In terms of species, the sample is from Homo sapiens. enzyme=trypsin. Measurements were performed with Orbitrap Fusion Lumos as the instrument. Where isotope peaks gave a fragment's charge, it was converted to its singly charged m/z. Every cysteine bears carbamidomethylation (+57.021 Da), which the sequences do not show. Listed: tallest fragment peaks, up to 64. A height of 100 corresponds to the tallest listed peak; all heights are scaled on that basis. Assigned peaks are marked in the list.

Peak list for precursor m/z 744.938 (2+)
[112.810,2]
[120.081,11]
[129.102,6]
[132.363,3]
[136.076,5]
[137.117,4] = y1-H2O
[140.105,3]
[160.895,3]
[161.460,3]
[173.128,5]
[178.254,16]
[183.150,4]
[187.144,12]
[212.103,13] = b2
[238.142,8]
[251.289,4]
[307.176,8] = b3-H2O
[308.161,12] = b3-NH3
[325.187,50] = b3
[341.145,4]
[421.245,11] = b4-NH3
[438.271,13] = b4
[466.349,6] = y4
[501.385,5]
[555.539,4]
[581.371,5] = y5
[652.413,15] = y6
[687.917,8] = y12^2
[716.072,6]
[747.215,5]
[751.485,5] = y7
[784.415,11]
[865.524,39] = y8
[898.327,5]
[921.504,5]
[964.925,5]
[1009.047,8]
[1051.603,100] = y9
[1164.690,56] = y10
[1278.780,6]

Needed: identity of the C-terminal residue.
Lysine (K).

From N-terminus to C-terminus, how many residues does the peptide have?
Peptide length = 13 residues.

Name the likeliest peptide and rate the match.
NPILWNVADVVIK[Label:13C(6)15N(2)] 99%